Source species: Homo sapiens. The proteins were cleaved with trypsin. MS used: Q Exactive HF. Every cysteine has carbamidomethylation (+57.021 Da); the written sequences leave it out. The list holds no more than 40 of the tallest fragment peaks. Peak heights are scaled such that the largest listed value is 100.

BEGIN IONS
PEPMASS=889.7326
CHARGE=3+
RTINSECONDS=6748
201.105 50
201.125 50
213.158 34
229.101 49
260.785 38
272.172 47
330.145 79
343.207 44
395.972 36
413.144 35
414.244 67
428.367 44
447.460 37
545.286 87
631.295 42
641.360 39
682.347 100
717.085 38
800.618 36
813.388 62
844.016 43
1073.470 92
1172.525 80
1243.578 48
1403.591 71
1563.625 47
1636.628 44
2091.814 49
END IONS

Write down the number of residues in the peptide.
Residues: 23.

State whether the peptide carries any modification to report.
No, none.

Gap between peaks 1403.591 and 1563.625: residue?
The two peaks differ by 160.034; this matches cysteine (C) with carbamidomethylation, residue mass 160.031.

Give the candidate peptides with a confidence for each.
{"SLWPMTFGLACCAVEMMHMAAPR": "99%"}

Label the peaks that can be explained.
- 201.105: internal-PM-CO
- 201.125: b2
- 229.101: internal-PM
- 272.172: y2
- 330.145: internal-PMT
- 343.207: y3
- 414.244: y4
- 545.286: y5
- 682.347: y6
- 813.388: y7
- 1073.470: y9
- 1172.525: y10
- 1243.578: y11
- 1403.591: y12
- 1563.625: y13

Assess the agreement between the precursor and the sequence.
The calculated m/z is 889.7326, so the error is 0.0 ppm.